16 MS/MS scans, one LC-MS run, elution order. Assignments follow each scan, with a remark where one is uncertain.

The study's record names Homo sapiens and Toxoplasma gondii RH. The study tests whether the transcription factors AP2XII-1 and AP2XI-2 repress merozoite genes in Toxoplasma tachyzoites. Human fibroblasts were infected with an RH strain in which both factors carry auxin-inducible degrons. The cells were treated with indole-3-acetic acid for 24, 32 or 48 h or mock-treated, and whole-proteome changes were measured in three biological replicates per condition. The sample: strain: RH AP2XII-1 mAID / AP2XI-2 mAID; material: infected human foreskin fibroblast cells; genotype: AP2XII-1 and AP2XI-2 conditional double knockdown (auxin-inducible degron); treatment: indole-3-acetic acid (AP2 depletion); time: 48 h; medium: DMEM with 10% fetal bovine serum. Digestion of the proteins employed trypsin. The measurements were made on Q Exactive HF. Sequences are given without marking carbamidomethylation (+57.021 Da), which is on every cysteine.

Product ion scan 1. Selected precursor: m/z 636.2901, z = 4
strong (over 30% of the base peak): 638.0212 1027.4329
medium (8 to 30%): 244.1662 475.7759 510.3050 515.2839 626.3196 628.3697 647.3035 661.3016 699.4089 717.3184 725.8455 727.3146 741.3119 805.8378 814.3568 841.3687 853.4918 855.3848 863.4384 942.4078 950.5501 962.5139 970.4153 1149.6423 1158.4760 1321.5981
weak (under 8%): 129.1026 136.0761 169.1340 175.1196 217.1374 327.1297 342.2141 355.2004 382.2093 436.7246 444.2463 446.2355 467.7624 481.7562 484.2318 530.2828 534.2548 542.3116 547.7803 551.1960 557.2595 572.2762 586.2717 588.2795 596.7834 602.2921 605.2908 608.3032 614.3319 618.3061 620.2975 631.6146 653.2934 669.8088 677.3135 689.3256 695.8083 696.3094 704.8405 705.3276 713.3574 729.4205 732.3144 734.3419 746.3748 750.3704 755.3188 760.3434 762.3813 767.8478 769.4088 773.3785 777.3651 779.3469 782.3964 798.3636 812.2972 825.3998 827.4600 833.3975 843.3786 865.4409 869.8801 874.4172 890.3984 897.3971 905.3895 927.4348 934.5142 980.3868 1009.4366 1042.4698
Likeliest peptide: unassigned

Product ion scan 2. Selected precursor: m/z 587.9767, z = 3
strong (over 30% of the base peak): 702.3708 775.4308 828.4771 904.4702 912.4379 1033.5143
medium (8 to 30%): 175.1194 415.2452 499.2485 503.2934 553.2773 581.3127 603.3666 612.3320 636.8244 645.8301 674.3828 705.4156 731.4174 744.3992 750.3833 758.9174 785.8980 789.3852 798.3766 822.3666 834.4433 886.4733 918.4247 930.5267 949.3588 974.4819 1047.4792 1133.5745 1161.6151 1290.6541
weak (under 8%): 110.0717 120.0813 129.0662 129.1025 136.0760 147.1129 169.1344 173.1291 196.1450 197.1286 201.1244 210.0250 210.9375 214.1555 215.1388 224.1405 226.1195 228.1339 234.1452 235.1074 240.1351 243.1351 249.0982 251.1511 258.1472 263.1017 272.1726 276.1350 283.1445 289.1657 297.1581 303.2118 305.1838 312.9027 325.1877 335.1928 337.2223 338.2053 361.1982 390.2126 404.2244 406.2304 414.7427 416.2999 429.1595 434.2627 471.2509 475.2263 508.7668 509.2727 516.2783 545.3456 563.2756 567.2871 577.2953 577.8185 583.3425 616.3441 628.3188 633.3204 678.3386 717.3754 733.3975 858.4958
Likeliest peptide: QHLHLPSDEATVVTSK
Estimated probability: 90%
Competing matches: none found
Molecular formula: C76H124N22O26 | Precursor error: +1.5 ppm | Bonds covered: 6 of 15 | Order not shown by the fragments: Q1-L5, P6-E9, A10-V12
Fragment assignments:
110.0717 → immonium H
129.1025 → y_1-H2O
147.1129 → y_1
234.1452 → y_2
249.0982 → b_2-NH3
335.1928 → y_3
361.1982 → b_3-H2O
434.2627 → y_4
499.2485 → b_4-NH3
567.2871 → y_11++
612.3320 → b_5-NH3
705.4156 → y_7
1133.5745 → y_11

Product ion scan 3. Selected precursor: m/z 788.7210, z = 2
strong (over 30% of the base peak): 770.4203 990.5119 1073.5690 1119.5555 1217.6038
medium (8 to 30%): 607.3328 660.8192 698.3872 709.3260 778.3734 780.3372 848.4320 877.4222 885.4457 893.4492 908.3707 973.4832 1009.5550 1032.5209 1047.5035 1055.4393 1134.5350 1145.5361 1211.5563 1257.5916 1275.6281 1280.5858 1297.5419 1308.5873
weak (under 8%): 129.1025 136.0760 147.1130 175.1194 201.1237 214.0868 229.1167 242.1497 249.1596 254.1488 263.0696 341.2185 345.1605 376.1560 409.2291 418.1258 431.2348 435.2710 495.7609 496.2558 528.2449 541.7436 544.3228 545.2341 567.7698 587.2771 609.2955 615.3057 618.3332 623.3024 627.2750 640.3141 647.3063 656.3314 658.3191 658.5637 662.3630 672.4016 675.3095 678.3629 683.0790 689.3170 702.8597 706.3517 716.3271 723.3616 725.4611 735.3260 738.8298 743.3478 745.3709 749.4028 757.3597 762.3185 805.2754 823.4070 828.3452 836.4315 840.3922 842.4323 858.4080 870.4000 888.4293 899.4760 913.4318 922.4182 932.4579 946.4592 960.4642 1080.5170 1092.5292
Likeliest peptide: unknown
A peptide near this m/z would explain some peaks: LCALAEETAEGVEPGSAAPTPHR, 3+, precursor 788.38. Ions: y_1 175.1194, b_3 345.1605, y_3 409.2291, y_5 607.3328, b_6 658.3191, y_7 749.4028, y_8 836.4315, y_10 990.5119, y_11 1119.5555

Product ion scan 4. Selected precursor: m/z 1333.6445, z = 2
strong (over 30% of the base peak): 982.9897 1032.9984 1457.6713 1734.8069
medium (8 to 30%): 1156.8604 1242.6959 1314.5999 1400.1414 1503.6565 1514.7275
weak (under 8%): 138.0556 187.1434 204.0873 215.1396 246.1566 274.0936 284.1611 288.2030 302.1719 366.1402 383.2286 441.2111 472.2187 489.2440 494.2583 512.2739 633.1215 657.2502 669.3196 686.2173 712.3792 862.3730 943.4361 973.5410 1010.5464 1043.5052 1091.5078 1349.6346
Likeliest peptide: unassigned

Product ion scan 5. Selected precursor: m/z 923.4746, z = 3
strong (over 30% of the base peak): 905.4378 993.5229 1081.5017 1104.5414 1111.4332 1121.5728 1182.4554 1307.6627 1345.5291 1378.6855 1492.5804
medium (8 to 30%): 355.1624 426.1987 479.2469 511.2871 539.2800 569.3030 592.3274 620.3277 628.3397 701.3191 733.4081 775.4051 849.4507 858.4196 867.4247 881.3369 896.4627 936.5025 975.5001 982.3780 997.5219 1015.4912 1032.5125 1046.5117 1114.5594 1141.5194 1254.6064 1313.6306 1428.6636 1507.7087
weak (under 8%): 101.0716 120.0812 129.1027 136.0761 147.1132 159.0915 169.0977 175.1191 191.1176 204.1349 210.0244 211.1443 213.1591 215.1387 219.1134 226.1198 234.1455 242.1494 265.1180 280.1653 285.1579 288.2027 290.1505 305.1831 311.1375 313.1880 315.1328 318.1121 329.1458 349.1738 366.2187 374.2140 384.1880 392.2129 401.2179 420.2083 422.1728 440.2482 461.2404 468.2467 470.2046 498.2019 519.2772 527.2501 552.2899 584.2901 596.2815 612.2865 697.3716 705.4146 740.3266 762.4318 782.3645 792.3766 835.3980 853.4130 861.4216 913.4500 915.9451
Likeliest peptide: not identified
A peptide near this m/z would explain some peaks: LPQEAWQGSSGLLSSASK, 2+, precursor 923.47. Ions: y_1 147.1132, b_2 211.1443, y_2 234.1455, y_3 305.1831, y_4 392.2129, b_4 468.2467, y_5 479.2469, b_5 539.2800, y_6 592.3274, y_7 705.4146, y_8 762.4318, y_10 936.5025, y_11 993.5229, y_12 1121.5728, b_12 1254.6064, y_13 1307.6627

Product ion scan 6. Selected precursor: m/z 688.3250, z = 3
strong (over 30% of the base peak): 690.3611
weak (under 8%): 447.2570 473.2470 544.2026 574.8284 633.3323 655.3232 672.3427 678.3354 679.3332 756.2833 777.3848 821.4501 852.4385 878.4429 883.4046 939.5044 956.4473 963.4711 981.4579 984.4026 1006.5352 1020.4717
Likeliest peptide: unknown

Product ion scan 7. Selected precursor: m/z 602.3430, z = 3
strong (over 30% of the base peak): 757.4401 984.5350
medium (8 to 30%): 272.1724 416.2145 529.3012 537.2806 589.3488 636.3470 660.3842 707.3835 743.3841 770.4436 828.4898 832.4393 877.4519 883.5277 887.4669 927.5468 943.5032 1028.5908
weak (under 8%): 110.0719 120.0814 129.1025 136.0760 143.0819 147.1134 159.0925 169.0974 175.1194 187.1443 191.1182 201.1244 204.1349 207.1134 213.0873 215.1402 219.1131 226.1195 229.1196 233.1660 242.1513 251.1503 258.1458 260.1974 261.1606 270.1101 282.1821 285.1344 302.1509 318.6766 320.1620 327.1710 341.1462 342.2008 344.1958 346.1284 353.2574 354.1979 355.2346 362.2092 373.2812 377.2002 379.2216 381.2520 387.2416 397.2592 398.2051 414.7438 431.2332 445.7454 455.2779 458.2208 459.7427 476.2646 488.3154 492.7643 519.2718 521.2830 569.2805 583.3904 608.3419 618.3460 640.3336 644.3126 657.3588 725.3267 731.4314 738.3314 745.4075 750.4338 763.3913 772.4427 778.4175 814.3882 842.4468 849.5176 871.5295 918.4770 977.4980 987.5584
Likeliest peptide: no reliable match
A peptide near this m/z would explain some peaks: HAVASAVAATGLPALVMAR, 3+, precursor 602.67. Ions: y_1 175.1194, y_4 476.2646, b_6 537.2806, y_5 589.3488, b_7 636.3470, y_6 660.3842, b_8 707.3835, y_7 757.4401, b_9 778.4175, y_9 927.5468, y_10 1028.5908

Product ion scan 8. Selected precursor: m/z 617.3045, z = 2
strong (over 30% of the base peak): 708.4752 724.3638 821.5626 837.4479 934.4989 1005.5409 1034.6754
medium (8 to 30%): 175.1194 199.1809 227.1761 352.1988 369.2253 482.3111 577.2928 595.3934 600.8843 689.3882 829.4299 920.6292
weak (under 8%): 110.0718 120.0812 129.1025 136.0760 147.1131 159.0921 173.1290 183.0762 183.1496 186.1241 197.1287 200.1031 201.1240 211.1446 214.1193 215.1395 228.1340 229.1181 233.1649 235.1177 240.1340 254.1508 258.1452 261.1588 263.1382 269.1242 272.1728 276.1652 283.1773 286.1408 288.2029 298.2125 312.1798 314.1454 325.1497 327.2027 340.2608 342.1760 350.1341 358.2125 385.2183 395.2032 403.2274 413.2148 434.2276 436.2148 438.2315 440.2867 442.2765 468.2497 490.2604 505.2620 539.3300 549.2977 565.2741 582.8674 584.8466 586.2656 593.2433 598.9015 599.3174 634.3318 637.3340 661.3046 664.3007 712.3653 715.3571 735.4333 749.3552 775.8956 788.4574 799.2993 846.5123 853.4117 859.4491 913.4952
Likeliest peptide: WRNEASSDLR
Estimated probability: 60%
Competing matches: another sequence or form [40%]
Fragment assignments:
159.0921 → immonium W
175.1194 → y_1
288.2029 → y_2
385.2183 → y_3-H2O
403.2274 → y_3
490.2604 → y_4
577.2928 → y_5
586.2656 → b_4
Likely co-fragmented peptide: AQNVLLLLPPR, 2+, precursor 617.39. Ions: b_2 200.1031, y_2 272.1728, b_3 314.1454, y_3 369.2253, b_4 413.2148, y_4 482.3111, y_5 595.3934, y_6 708.4752, y_7 821.5626, y_8 920.6292, y_9 1034.6754

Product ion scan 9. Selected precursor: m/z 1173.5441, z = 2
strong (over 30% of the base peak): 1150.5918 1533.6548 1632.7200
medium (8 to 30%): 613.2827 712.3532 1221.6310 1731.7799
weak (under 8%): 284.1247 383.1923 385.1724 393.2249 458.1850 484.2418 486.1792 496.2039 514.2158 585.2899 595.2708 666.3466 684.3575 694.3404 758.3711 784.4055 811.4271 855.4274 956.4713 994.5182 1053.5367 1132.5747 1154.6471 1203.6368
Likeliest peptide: not identified

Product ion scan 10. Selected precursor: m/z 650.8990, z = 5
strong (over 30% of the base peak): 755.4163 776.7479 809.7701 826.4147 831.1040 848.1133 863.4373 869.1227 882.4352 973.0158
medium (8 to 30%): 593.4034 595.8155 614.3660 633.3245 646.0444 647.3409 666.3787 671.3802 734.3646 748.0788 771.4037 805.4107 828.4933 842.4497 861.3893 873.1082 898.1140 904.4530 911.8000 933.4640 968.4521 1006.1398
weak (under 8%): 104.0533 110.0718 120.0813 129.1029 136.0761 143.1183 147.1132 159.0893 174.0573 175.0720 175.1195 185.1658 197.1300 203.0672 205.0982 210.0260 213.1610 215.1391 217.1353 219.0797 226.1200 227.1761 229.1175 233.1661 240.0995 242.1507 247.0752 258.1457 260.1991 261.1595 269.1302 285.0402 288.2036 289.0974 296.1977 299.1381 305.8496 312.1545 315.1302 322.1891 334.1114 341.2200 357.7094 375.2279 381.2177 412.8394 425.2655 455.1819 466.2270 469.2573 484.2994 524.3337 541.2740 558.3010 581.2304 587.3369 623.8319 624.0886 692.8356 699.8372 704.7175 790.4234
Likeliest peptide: no reliable match

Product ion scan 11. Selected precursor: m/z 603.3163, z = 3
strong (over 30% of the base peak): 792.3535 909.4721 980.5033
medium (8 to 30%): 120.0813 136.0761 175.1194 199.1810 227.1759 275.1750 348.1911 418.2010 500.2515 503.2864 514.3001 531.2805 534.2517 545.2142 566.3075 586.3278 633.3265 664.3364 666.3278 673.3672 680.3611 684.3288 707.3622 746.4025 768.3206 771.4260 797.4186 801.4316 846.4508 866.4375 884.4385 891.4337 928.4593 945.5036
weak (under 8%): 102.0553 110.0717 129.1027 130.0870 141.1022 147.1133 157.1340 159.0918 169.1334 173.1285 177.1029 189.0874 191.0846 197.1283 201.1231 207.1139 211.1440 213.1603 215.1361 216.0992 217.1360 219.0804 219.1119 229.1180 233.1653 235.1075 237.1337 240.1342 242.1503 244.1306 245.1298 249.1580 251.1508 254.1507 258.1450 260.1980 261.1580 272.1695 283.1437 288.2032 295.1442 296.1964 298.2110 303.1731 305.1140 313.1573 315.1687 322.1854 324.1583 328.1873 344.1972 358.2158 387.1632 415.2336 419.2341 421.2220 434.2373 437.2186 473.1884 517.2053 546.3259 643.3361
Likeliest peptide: DRDLPSLSMLYEQLK
Estimated probability: 95%
Competing matches: none found
Molecular formula: C79H130N20O26S | Precursor error: +4.7 ppm | Bonds covered: 8 of 14 | Order not shown by the fragments: D1-D3, P5-S6, M9-L10, Y11-Q13
Fragment assignments:
102.0553 → immonium E
129.1027 → y_1-H2O
130.0870 → y_1-NH3
136.0761 → immonium Y
147.1133 → y_1
260.1980 → y_2
387.1632 → b_3
500.2515 → b_4
666.3278 → b_6-H2O
680.3611 → y_5
684.3288 → b_6
797.4186 → b_7
866.4375 → b_8-H2O
884.4385 → b_8

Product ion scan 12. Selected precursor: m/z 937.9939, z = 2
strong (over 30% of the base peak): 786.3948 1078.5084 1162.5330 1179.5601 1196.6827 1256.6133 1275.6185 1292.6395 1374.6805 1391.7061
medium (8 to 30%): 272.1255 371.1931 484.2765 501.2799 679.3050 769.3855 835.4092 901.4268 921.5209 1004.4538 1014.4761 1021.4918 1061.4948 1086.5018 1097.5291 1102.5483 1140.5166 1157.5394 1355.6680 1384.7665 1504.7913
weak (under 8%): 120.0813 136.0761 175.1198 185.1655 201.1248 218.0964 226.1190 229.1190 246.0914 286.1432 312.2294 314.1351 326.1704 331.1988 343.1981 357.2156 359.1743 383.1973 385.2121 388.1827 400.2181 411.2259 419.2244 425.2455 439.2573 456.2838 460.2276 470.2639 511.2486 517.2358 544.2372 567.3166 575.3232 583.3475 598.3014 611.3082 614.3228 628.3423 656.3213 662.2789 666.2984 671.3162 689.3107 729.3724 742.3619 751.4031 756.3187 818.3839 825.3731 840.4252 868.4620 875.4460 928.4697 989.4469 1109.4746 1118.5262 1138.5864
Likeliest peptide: unassigned

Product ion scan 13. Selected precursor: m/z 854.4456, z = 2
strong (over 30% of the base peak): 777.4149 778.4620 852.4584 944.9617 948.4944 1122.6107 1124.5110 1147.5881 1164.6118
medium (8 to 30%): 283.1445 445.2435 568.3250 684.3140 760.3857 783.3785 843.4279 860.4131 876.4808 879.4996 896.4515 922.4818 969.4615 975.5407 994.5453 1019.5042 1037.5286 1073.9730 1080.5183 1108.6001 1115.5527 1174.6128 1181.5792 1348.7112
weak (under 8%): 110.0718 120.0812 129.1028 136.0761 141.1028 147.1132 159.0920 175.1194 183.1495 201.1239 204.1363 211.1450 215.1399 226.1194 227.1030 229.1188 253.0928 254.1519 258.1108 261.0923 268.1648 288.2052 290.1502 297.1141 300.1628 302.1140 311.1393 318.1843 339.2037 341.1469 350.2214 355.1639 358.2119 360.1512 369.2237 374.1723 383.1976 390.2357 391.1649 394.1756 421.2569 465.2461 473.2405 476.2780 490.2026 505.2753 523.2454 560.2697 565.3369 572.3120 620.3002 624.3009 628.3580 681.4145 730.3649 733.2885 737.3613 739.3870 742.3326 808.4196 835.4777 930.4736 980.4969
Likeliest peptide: EMVPEFVVPDLTGFK
Estimated probability: 55%
Competing matches: another sequence or form [45%]
Fragment assignments:
120.0812 → immonium F
129.1028 → y_1-H2O
147.1132 → y_1
261.0923 → b_2
565.3369 → y_5
760.3857 → y_7-NH3
777.4149 → y_7
876.4808 → y_8
975.5407 → y_9
1122.6107 → y_10
1348.7112 → y_12

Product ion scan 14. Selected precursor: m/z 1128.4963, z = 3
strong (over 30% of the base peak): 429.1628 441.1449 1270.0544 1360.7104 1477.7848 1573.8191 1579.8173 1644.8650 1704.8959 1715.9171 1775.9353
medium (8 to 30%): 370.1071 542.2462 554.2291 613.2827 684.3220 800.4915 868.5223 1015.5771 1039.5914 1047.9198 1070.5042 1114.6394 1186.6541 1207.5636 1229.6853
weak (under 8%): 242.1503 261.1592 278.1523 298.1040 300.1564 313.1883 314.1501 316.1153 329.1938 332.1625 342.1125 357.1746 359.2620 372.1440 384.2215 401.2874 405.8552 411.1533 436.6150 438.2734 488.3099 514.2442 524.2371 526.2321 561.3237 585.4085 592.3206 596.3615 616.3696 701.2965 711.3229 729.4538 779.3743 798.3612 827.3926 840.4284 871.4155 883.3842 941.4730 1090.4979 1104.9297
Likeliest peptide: no reliable match

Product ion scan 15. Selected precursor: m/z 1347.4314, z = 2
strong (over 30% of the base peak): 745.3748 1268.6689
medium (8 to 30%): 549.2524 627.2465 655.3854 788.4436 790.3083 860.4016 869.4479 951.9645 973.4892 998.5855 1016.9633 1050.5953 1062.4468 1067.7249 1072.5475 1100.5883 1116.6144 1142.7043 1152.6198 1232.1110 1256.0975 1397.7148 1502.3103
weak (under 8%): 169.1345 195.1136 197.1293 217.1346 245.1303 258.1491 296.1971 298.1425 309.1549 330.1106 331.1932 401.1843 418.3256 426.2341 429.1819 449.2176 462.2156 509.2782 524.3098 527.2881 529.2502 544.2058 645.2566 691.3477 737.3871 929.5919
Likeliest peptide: no peptide assigned

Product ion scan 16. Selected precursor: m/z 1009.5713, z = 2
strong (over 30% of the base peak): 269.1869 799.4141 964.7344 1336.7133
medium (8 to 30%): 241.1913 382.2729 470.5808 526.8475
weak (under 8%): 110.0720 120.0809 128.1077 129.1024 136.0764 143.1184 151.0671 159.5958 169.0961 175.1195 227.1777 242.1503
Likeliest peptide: unknown